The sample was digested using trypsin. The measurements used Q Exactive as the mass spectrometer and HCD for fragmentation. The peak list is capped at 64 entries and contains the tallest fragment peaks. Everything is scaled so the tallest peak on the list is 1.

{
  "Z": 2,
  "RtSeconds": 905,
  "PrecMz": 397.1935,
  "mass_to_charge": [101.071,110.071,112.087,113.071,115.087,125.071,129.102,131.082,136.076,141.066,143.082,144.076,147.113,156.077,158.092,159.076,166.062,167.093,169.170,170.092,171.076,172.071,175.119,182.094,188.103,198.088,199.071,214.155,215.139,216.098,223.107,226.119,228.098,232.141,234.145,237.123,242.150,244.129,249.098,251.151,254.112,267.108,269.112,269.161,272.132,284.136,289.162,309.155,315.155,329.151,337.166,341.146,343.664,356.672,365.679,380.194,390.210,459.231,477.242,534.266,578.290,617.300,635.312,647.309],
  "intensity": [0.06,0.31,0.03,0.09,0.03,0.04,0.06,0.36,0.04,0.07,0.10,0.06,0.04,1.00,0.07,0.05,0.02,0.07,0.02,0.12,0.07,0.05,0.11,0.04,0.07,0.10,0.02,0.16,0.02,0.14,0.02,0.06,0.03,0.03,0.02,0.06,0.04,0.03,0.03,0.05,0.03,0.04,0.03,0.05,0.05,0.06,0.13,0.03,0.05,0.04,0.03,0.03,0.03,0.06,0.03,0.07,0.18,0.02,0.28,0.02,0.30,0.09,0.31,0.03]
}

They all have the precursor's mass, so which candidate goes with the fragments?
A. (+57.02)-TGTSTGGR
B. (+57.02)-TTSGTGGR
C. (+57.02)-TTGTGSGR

It is A, (+57.02)-TGTSTGGR.

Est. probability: 85%
Explained peaks:
- 175.119: y1 +R
- 232.141: y2 +G
- 289.162: y3 +G
- 390.210: y4 +T
- 477.242: y5 +S
- 578.290: y6 +T
- 635.312: y7 +G
- 159.076: b1 +(+57.02)-T
- 216.098: b2 +G
- 158.092: y1-NH3
- 272.132: y3-NH3
- 459.231: y5-H2O
- 617.300: y7-H2O
- 309.155: y7-H2O++
- 198.088: b2-H2O
- 131.082: a1
- 188.103: a2
- 112.087: imm(R-NH3)